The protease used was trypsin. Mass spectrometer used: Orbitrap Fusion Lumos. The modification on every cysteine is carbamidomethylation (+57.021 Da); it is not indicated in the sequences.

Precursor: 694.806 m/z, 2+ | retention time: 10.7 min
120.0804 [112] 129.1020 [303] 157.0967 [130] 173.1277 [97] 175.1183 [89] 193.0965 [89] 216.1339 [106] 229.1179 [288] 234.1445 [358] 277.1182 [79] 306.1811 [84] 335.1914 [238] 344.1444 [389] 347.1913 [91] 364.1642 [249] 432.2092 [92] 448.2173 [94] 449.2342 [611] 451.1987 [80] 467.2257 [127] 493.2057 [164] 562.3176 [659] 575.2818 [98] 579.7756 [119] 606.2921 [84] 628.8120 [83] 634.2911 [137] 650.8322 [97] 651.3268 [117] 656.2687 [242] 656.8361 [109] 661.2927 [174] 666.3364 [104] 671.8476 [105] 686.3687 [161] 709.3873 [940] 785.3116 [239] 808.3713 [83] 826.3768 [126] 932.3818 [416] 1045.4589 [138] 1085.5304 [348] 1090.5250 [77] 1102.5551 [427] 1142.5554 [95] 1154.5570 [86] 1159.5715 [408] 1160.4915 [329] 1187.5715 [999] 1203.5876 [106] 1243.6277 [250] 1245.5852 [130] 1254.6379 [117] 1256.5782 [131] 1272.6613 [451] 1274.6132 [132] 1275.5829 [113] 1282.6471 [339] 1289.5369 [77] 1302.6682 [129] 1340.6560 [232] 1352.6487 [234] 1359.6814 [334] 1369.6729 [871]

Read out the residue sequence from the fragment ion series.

The precursor at m/z 694.806, charge 2+, has a neutral mass of 1387.597 Da.

The y ladder begins at 19.018 (water plus a proton) and is read from the C-terminus:
y(n) 364.1642: +345.1464 = an unresolved gap
y(n) 493.2057: +129.0415 = E
y(n) 656.2687: +163.0630 = Y
y(n) 785.3116: +129.0429 = E
y(n) 932.3818: +147.0702 = F
y(n) 1045.4589: +113.0771 = L/I
y(n) 1160.4915: +115.0326 = D
y(n) 1289.5369: +129.0454 = E
The whole peptide (MH+) lies 99.07 above the last y ion, matching V

For the b series, read from the N-terminus and start from a proton (1.007):
b2 229.1179: +228.1106 = perhaps D + L/I, or E + V, or M + P (order unknown)
b3 344.1444: +115.0265 = D

Together the steps give VEDLFEYE{345.1464}, with each open stretch written as its mass. I and L are not distinguished.

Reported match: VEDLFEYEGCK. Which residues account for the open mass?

345.1464: GC[+57.0215]K, 345.147 by calculation
The peptide's calculated mass is 1387.597 Da.

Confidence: 99%
Fragment ions:
364.1642 → y3
493.2057 → y4
656.2687 → y5
785.3116 → y6
932.3818 → y7
1045.4589 → y8
1160.4915 → y9
1289.5369 → y10
229.1179 → b2
344.1444 → b3
129.1020 → y1-18
120.0804 → immonium F